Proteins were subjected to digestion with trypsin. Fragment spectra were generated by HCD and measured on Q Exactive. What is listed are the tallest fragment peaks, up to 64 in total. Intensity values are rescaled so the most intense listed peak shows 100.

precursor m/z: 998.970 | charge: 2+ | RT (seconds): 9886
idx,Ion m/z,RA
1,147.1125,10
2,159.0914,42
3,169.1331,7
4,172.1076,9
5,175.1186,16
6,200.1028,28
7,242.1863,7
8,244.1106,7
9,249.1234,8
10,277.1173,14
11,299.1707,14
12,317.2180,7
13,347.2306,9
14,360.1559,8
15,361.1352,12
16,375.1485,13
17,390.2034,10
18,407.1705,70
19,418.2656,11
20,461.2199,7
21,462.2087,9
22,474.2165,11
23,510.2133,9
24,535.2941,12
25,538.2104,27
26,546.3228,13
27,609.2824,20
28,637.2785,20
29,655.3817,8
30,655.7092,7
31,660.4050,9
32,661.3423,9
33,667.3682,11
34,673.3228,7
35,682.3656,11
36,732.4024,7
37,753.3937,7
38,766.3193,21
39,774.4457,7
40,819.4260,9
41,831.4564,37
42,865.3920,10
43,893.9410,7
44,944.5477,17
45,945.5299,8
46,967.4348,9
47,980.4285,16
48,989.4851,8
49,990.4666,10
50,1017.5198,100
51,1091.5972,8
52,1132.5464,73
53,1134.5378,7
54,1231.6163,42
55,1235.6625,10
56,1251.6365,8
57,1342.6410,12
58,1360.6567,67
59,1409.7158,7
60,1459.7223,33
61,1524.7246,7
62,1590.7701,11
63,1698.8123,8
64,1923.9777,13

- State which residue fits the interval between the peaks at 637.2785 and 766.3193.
  The spacing of 129.0408 matches glutamate (E), whose residue mass is 129.0426.

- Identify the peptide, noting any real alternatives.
  YGWMVEVDPTSADQTAVK
Certainty: 99%

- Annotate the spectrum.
  y10 = 1017.5198; y11 = 1132.5464; b3 = 407.1705; y13 = 1360.6567; imm W = 159.0914; y12 = 1231.6163; y14 = 1459.7223; b4 = 538.2104; b6 = 766.3193; b5 = 637.2785; a5 = 609.2824; y5 = 546.3228; int(GWM) = 375.1485; y13-H2O = 1342.6410; y4 = 418.2656; int(GWMV) = 474.2165; y15 = 1590.7701; y1 = 147.1125; b7 = 865.3920; y8 = 819.4260; a4 = 510.2133; int(MVE) = 360.1559; y3 = 317.2180

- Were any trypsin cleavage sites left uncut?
  None were missed.